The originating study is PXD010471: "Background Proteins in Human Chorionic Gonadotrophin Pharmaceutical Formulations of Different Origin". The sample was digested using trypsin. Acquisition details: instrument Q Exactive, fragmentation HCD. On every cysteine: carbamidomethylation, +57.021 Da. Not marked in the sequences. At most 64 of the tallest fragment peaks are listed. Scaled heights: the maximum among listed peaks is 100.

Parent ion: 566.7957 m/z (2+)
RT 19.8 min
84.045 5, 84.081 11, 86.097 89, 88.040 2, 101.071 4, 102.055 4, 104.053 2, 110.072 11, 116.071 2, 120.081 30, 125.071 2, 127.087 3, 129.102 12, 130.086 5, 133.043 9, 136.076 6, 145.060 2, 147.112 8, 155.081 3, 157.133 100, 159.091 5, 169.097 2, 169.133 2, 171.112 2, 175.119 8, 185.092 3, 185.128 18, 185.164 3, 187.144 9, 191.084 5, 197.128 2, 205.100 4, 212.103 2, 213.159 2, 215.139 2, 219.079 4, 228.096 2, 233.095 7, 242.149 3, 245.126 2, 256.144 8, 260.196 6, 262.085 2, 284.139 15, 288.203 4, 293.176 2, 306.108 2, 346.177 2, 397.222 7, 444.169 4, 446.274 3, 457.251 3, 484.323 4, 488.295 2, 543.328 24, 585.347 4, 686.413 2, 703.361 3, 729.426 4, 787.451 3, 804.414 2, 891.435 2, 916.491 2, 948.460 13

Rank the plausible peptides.
AIGSTCPWLK
Confidence: 99%

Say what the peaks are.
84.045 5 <?>, 84.081 11 <Imm-K-NH3>, 86.097 89 <Imm-L/I>, 88.040 2 <?>, 101.071 4 <?>, 102.055 4 <?>, 104.053 2 <?>, 110.072 11 <?>, 116.071 2 <?>, 120.081 30 <?>, 125.071 2 <?>, 127.087 3 <?>, 129.102 12 <y1-H2O>, 130.086 5 <y1-NH3>, 133.043 9 <Imm-C(cam)>, 136.076 6 <?>, 145.060 2 <int GS>, 147.112 8 <y1>, 155.081 3 <?>, 157.133 100 <a2>, 159.091 5 <Imm-W>, 169.097 2 <?>, 169.133 2 <?>, 171.112 2 <int IG>, 175.119 8 <?>, 185.092 3 <?>, 185.128 18 <b2>, 185.164 3 <?>, 187.144 9 <?>, 191.084 5 <?>, 197.128 2 <?>, 205.100 4 <?>, 212.103 2 <?>, 213.159 2 <?>, 215.139 2 <?>, 219.079 4 <?>, 228.096 2 <?>, 233.095 7 <?>, 242.149 3 <b3>, 245.126 2 <?>, 256.144 8 <int PW-CO>, 260.196 6 <y2>, 262.085 2 <int TC>, 284.139 15 <int PW>, 288.203 4 <?>, 293.176 2 <?>, 306.108 2 <?>, 346.177 2 <?>, 397.222 7 <int PWL>, 444.169 4 <int CPW>, 446.274 3 <y3>, 457.251 3 <?>, 484.323 4 <?>, 488.295 2 <?>, 543.328 24 <y4>, 585.347 4 <?>, 686.413 2 <?>, 703.361 3 <y5>, 729.426 4 <?>, 787.451 3 <?>, 804.414 2 <y6>, 891.435 2 <y7>, 916.491 2 <?>, 948.460 13 <y8>

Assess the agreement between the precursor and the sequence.
The calculated value is m/z 566.7946, and the resulting error is +1.9 ppm.